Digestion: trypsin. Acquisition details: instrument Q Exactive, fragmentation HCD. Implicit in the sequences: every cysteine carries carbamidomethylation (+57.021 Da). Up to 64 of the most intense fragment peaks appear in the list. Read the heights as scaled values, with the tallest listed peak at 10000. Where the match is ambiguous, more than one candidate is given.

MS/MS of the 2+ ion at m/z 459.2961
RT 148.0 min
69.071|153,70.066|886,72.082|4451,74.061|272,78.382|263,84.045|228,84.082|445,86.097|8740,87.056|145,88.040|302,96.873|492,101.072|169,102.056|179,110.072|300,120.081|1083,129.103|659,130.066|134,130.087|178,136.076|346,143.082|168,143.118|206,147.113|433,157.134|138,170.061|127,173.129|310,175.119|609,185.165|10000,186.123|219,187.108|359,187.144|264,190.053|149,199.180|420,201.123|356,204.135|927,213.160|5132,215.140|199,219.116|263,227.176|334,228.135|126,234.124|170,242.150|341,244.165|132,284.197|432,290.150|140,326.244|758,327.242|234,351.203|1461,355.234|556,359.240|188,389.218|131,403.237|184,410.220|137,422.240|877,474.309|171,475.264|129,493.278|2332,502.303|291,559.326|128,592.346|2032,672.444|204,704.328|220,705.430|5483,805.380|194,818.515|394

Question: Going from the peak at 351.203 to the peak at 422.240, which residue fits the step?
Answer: Observed 71.037, residue mass 71.037, matched to alanine (A).

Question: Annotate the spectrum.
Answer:
immonium V: 72.082
immonium K-NH3: 84.082
immonium L/I: 86.097
immonium F: 120.081
y1-H2O+: 129.103
y1-NH3+: 130.087
internal AA: 143.082
y1+: 147.113
a2+: 185.165
y2-H2O+: 186.123
y2-NH3+: 187.108
internal IL-CO: 199.180
y2+: 204.135
b2+: 213.160
internal IL: 227.176
internal VAA: 242.150
internal LVA: 284.197
internal AAF: 290.150
b3+: 326.244
y3+: 351.203
internal LVAA: 355.234
internal VAAF: 389.218
y4+: 422.240
y5+: 493.278
y6+: 592.346
y7+: 705.430
y8+: 818.515

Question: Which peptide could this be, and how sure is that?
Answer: VILVAAFGK, probability 99%

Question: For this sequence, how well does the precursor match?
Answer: The computed m/z is 459.2946; the error is therefore +3.3 ppm.

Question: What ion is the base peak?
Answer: You are looking at a2+ at m/z 185.165, which corresponds to the first 2 residues (VI), charge 1+, minus CO.

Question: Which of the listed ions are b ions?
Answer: b2 and b3.